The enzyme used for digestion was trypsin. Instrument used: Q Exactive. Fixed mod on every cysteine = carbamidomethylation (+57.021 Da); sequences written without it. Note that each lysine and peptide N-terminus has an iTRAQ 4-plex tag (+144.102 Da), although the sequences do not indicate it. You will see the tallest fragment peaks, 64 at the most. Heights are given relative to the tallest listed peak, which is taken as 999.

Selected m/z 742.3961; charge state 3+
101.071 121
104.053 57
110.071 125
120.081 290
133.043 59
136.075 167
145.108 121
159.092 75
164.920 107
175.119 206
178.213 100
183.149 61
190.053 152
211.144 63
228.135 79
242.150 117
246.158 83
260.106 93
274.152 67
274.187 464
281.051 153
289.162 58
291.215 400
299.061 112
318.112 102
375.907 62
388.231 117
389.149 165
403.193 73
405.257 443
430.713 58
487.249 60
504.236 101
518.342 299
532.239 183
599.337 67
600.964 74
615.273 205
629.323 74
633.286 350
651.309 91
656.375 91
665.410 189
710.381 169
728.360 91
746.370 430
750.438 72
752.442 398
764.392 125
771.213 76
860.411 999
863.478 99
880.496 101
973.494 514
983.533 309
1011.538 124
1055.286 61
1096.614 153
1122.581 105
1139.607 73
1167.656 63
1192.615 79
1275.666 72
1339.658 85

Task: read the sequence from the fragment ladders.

The precursor has m/z 742.3961 and charge 3+, which gives a neutral mass of 2224.166 Da.

y ions in order from the C-terminus, measured from water plus a proton (19.018):
y1 291.215: +272.197 = K(+144.10)
y2 405.257: +114.042 = N
y3 518.342: +113.085 = L/I
y4 665.410: +147.068 = F
y5 752.442: +87.032 = S
y6 880.496: +128.054 = Q
y7 1011.538: +131.042 = M
y8 1139.607: +128.069 = Q
Whole peptide (MH+) minus the last y ion: 1085.57 = an unread stretch

b series, read from the N-terminus, starting from a proton (1.007):
b1 274.152: +273.145 = E with the terminal +144.10
b2 403.193: +129.041 = E
b3 532.239: +129.046 = E
b4 633.286: +101.047 = T
b5 746.370: +113.084 = L/I
b6 860.411: +114.041 = N
b7 973.494: +113.083 = L/I

Given the precursor mass, the b ion at 973.494 and the y ion at 1139.607 break bonds that are 113.08 apart: L/I

Assigned peptide EEETLNLIQMQSFLNK, theoretical mass 2224.165 Da. Telling L from I takes more than these masses.

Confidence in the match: 99%
Explained peaks: {"291.215": "y1", "405.257": "y2", "518.342": "y3", "665.410": "y4", "752.442": "y5", "880.496": "y6", "1011.538": "y7", "1139.607": "y8", "274.152": "b1", "403.193": "b2", "532.239": "b3", "633.286": "b4", "746.370": "b5", "860.411": "b6", "973.494": "b7", "274.187": "y1-NH3", "388.231": "y2-NH3", "863.478": "y6-NH3", "1122.581": "y8-NH3", "615.273": "b4-H2O", "728.360": "b5-H2O", "246.158": "a1", "504.236": "a3", "228.135": "internal LN", "242.150": "internal IQ", "260.106": "internal QM", "101.071": "Imm-Q", "104.053": "Imm-M", "120.081": "Imm-F", "145.108": "tag ion"}